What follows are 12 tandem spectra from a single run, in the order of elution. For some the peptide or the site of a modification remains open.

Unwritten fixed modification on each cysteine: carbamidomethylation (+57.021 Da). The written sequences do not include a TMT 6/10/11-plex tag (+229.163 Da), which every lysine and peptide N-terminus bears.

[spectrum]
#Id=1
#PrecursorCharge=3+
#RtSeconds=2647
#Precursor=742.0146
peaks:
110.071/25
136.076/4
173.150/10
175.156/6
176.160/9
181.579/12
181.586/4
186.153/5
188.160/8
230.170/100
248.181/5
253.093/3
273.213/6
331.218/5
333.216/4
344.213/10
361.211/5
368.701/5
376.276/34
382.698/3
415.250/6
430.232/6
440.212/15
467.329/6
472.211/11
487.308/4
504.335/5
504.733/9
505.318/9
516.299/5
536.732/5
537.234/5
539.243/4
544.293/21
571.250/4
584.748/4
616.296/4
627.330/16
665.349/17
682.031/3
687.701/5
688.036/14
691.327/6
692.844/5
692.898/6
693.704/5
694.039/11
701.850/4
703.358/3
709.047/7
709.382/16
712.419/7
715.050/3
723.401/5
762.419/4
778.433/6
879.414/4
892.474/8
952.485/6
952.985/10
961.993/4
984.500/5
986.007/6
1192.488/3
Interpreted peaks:
- y1, 376.276
- y2, 505.318
- y3, 665.349
- y4, 778.433
- y5, 892.474
- b1, 344.213
- b2, 415.250
- b3, 544.293
- b4, 691.327
- b6^2, 472.211
- b7^2, 536.732
- y2-18, 487.308
- b4-64, 627.330
- b6-64, 879.414
- a3, 516.299
- immonium H, 110.071
- intact tag, 230.170
- b7^2 iso1, 537.234
Rank 1: NAEM(ox)HDECVNICEK as its M+1 isotope, probability 99%

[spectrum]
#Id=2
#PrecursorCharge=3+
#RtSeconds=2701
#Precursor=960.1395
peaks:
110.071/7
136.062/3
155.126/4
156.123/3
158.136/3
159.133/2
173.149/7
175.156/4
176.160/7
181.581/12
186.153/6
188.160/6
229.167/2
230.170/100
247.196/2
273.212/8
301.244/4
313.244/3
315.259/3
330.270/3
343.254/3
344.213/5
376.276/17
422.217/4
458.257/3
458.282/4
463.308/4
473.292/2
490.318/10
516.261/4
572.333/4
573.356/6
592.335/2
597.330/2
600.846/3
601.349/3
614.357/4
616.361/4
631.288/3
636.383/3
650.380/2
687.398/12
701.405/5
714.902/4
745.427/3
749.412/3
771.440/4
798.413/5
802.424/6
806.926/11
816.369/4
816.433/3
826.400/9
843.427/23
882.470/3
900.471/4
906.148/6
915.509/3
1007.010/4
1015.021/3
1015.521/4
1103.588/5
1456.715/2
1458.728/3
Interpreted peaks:
- y1, 376.276
- y2, 490.318
- b1, 344.213
- b2, 458.257
- b3, 614.357
- b5, 843.427
- b5^2, 422.217
- b6^2, 600.846
- b7^2, 650.380
- b8^2, 714.902
- y2-17, 473.292
- y3-64, 573.356
- y4-64, 687.398
- y5-64, 802.424
- y6-64, 915.509
- y8-64, 1103.588
- b3-17, 597.330
- b5-17, 826.400
- b6-17^2, 592.335
- b9-98^2, 749.412
- b10-98^2, 806.926
- b14-98^2, 1015.021
- int. DKVE, 701.405
- intact tag, 230.170
- b6^2 iso1, 601.349
- b14-98^2 iso1, 1015.521
Rank 1: NNRNDKVES(ph)DSTIDNM(ox)NK as its M+1 isotope, probability 98%

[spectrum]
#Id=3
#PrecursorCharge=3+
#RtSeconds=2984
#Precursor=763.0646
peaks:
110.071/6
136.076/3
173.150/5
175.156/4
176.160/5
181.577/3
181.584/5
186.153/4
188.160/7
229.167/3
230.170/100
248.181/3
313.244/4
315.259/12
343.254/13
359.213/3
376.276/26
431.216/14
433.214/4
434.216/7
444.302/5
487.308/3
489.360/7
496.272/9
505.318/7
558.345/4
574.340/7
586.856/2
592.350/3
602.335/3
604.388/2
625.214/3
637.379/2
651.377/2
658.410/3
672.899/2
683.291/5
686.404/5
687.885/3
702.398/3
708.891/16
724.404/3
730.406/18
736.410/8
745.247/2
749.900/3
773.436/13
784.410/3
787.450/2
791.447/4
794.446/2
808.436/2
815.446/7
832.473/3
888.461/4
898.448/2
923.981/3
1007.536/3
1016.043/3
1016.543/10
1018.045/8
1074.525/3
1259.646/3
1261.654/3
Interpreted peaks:
- y1, 376.276
- y2, 505.318
- b1, 343.254
- b2, 444.302
- b3, 558.345
- b4, 686.404
- b5, 815.446
- b6^2, 586.856
- b7^2, 651.377
- b8^2, 708.891
- b10^2, 808.436
- y2-18, 487.308
- y3-98, 574.340
- y4-98, 702.398
- y5-98, 773.436
- y6-98, 888.461
- y8-98^2, 687.885
- y12-98^2, 923.981
- a1, 315.259
- a4, 658.410
- a5, 787.450
- precursor-98^3, 730.406
- int. KEN(deam), 602.335
- intact tag, 230.170
Rank 1: ITNQEKEN(deam)AQS(ph)EK, probability 90%

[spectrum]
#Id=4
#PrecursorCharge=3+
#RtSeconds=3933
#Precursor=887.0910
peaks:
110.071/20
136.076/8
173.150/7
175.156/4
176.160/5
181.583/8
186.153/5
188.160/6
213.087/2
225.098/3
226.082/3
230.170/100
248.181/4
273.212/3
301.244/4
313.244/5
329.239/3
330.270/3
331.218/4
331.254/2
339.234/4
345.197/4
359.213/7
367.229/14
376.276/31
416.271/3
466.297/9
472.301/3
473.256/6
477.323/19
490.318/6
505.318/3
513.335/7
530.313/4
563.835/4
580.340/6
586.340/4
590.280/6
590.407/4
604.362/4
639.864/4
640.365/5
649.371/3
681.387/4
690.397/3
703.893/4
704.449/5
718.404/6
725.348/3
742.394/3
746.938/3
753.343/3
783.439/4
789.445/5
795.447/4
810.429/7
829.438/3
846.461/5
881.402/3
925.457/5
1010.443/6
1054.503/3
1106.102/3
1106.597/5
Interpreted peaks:
- y1, 376.276
- y2, 490.318
- y3, 604.362
- y4, 718.404
- y5, 846.461
- b1, 359.213
- b2, 473.256
- b3, 586.340
- b4^2, 472.301
- y5-17, 829.438
- b6-98^2, 563.835
- a1, 331.218
- intact tag, 230.170
Rank 1: ENLKS(ph)NS(ph)T(ph)QIQNNNK, probability 95%

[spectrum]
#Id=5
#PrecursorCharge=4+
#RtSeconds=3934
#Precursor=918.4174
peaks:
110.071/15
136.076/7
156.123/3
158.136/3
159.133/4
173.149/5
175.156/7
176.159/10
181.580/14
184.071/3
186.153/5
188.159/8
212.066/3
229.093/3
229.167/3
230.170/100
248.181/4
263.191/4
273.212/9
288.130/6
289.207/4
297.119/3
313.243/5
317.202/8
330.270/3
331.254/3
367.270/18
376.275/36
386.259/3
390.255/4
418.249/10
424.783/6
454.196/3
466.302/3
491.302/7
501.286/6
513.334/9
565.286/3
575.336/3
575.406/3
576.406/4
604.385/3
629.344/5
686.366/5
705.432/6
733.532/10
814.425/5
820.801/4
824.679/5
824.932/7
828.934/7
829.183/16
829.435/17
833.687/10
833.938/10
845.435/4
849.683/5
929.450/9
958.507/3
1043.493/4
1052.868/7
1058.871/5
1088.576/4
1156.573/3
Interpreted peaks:
- y1, 376.275
- y2, 733.532
- y2^2, 367.270
- y3^2, 424.783
- b1, 317.202
- b2, 418.249
- b3, 565.286
- y4-98^2, 466.302
- y6-98^2, 575.336
- b3-64, 501.286
- b4-64, 629.344
- b5-64, 686.366
- b6-64, 814.425
- b7-64, 929.450
- b8-64, 1043.493
- b9-64, 1156.573
- a1, 289.207
- a2, 390.255
- intact tag, 230.170
Rank 1: STM(ox)QGQDNIQINS(ph)ERATGS(ph)SMT(ph)DKK, probability 20%; else STM(ox)QGQDNIQINSERAT(ph)GS(ph)SMT(ph)DKK, probability 10%; else STM(ox)QGQDNIQINS(ph)ERAT(ph)GSSMT(ph)DKK, probability 10%; else STM(ox)QGQDNIQINS(ph)ERATGS(ph)S(ph)MTDKK, probability 10%

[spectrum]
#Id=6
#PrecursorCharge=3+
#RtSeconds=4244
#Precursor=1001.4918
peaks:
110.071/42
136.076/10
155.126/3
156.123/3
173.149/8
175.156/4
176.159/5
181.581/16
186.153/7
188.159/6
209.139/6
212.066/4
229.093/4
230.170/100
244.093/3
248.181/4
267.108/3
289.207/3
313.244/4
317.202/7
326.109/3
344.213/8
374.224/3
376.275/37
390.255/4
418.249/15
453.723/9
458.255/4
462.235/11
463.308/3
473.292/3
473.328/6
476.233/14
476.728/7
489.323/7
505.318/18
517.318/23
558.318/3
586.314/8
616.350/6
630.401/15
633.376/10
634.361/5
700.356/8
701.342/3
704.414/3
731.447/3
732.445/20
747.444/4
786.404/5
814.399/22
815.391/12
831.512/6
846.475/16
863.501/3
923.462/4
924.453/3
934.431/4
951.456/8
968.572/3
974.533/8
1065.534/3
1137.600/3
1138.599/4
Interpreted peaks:
- y1, 376.275
- y2, 505.318
- y3, 634.361
- y4, 747.444
- y4^2, 374.224
- b1, 344.213
- b2, 458.255
- b3, 586.314
- b4, 700.356
- b5, 814.399
- b6, 951.456
- b6^2, 476.233
- y3-18, 616.350
- b6-17, 934.431
- a3, 558.318
- a5, 786.404
- a6, 923.462
- immonium H, 110.071
- intact tag, 230.170
Rank 1: NNQNNHIINNNQVLS(ph)NN(deam)LEEK, probability 20%; else NNQNNHIIN(deam)NNQVLS(ph)NNLEEK, probability 15%; else NNQNNHIINNN(deam)QVLS(ph)NNLEEK, probability 15%; else NNQNNHIINN(deam)NQVLS(ph)NNLEEK, probability 15%

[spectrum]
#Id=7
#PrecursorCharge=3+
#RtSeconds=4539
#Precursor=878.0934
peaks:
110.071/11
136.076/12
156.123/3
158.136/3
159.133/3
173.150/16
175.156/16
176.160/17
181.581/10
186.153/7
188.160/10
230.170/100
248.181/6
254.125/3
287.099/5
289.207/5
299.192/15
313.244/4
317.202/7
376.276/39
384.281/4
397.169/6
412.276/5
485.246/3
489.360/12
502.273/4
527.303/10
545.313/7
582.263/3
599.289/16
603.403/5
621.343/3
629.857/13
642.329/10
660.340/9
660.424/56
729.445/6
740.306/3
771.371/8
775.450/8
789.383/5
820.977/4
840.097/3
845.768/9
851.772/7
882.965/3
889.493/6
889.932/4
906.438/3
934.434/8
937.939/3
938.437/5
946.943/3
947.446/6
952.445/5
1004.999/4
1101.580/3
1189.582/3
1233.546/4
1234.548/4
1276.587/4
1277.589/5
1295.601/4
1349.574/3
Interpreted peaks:
- y1, 376.276
- y2, 489.360
- y3, 603.403
- y4, 660.424
- y5, 775.450
- y6, 889.493
- y9^2, 629.857
- b1, 317.202
- b3, 545.313
- b4, 660.340
- b5, 789.383
- y9-17^2, 621.343
- b2-18, 412.276
- b3-18, 527.303
- b4-18, 642.329
- b5-18, 771.371
- a1, 289.207
- int. NN(deam)G, 287.099
- int. DNRV, 485.246
- immonium Y, 136.076
- intact tag, 230.170
Rank 1: SIDDEY(ph)INDNRVNN(deam)GNIK, probability 90%

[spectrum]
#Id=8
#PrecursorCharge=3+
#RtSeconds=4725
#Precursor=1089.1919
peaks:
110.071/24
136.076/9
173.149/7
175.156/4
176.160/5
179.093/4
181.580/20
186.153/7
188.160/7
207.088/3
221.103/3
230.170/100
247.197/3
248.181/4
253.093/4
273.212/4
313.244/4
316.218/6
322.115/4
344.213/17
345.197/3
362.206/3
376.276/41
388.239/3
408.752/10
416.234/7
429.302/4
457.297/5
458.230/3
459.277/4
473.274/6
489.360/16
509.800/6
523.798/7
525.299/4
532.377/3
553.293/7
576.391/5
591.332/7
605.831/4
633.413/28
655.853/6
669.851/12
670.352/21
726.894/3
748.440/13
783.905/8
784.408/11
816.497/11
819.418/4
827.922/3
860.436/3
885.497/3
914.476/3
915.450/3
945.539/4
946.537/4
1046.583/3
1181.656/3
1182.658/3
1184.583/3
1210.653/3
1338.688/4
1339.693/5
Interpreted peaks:
- y1, 376.276
- y2, 489.360
- y3, 576.391
- y4, 633.413
- y5, 748.440
- y6, 885.497
- b1, 344.213
- b3, 816.497
- b3^2, 408.752
- b4, 945.539
- b4^2, 473.274
- b5, 1046.583
- b5^2, 523.798
- b7, 1338.688
- b7^2, 669.851
- b9^2, 783.905
- y9-17, 1184.583
- a1, 316.218
- int. HD, 253.093
- immonium H, 110.071
- immonium Y, 136.076
- intact tag, 230.170
- b7^2 iso1, 670.352
- b9^2 iso1, 784.408
- b4 iso1, 946.537
- b7 iso1, 1339.693
Rank 1: NKDETYEIDS(ph)TVENDSHDGSLK as its M+2 isotope, probability 45%; else NKDETYEIDST(ph)VENDSHDGSLK as its M+2 isotope, probability 25%; else NKDETYEIDSTVENDS(ph)HDGSLK as its M+2 isotope, probability 25%

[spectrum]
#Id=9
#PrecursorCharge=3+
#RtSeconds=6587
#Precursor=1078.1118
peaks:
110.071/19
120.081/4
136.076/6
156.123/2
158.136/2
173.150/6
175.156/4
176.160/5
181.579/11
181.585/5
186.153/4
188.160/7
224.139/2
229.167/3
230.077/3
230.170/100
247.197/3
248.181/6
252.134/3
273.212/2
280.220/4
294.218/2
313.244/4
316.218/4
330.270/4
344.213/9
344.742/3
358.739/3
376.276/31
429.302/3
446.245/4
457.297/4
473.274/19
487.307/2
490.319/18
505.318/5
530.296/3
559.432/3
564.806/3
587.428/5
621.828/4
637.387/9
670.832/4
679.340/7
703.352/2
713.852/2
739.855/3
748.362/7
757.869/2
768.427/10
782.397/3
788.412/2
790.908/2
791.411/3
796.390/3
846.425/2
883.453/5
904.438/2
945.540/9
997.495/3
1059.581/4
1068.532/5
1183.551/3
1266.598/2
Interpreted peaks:
- y1, 376.276
- y2, 490.319
- y3, 637.387
- y4, 768.427
- y5, 883.453
- y6, 997.495
- y7, 1068.532
- y8, 1183.551
- b1, 587.428
- b1^2, 294.218
- b2^2, 358.739
- b4, 945.540
- b4^2, 473.274
- b5, 1059.581
- b5^2, 530.296
- y9-64, 1266.598
- b6-98^2, 564.806
- b7-98^2, 621.828
- b8-98^2, 679.340
- a1, 559.432
- immonium F, 120.081
- intact tag, 230.170
Rank 1: KENDNS(ph)NDS(ph)S(ph)LM(ox)DANDMFNK, probability 99%

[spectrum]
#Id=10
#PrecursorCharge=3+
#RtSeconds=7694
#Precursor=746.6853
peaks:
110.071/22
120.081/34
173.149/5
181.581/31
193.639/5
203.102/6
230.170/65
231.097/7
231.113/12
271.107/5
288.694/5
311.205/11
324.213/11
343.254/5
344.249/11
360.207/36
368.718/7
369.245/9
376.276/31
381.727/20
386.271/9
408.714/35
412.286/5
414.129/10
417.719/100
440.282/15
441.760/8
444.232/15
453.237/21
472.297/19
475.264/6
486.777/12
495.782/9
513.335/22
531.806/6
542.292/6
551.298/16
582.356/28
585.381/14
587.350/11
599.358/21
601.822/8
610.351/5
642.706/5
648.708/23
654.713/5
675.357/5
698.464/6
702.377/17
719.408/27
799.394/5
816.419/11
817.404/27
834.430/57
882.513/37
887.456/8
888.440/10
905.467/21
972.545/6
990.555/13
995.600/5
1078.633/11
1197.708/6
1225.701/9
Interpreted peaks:
- y1, 376.276
- y2, 513.335
- b1, 343.254
- b2, 472.297
- b3, 585.381
- b4, 698.464
- y3-98, 582.356
- y4-98, 719.408
- y4-98^2, 360.207
- b6-98, 882.513
- b7-98, 995.600
- immonium H, 110.071
- immonium F, 120.081
- intact tag, 230.170
Rank 1: LELIS(ph)DIT(ph)FHS(ph)HK, probability 98%

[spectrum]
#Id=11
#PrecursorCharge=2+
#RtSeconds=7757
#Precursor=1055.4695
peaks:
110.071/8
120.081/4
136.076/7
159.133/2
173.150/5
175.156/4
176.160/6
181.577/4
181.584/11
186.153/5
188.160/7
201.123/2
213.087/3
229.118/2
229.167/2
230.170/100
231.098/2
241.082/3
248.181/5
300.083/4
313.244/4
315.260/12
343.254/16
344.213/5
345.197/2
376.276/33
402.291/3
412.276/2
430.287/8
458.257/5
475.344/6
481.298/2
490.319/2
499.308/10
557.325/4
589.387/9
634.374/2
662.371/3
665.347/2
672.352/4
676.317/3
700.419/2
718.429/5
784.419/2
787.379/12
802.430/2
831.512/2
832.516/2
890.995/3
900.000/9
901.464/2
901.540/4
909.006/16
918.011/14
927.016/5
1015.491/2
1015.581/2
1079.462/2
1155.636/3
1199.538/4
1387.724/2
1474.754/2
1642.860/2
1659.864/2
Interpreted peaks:
- y1, 376.276
- y2, 475.344
- y3, 589.387
- y4, 718.429
- y5, 831.512
- b1, 343.254
- b2, 430.287
- y4-18, 700.419
- b2-18, 412.276
- b3-98, 499.308
- b4-98, 662.371
- a1, 315.260
- a2, 402.291
- immonium Y, 136.076
- intact tag, 230.170
- y5 iso1, 832.516
Rank 1: LSS(ph)YGT(ph)NS(ph)IENVK, probability 85%

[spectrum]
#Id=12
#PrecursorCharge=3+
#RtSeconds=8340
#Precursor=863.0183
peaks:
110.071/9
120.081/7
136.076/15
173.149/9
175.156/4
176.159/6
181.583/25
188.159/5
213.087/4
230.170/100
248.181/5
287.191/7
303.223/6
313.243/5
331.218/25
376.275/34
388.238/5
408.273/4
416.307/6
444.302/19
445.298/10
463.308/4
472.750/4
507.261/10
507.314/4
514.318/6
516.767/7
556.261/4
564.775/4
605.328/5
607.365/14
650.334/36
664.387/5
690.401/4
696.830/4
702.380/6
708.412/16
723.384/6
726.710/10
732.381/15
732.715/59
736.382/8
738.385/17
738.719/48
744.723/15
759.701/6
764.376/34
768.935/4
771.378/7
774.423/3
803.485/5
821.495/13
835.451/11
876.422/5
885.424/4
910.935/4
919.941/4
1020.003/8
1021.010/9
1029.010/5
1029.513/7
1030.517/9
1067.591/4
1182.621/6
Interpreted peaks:
- y1, 376.275
- b1, 331.218
- b2, 444.302
- b3, 607.365
- b4, 708.412
- b5, 821.495
- y2-98, 445.298
- y3-98, 605.328
- b4-18, 690.401
- b5-18, 803.485
- b7-98, 1067.591
- b8-98, 1182.621
- a1, 303.223
- a2, 416.307
- immonium Y, 136.076
- intact tag, 230.170
Rank 1: TIYTLYT(ph)DS(ph)NS(ph)RCS(ph)K, probability 80%

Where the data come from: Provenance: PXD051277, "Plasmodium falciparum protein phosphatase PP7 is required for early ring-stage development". The sample is from Plasmodium falciparum 3D7. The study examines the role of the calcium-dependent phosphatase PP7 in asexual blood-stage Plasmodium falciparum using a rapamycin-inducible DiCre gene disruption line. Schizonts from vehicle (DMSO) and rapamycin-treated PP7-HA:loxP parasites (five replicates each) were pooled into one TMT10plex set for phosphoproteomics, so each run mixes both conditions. Recorded for this sample: strain: 3D7 DiCre PP7-HA:loxP; material: schizonts (saponin-lysed parasite pellet); medium: RPMI 1640 with Albumax II in human erythrocytes; extract: SMOAC phosphopeptide enrichment, basic reversed-phase fractionation; tmt channels: vehicle (DMSO) vs rapamycin-induced PP7 disruption, 5 each; fraction: fraction 4. Digestion of the proteins employed trypsin. MS2 spectra: HCD, acquired on Orbitrap Eclipse.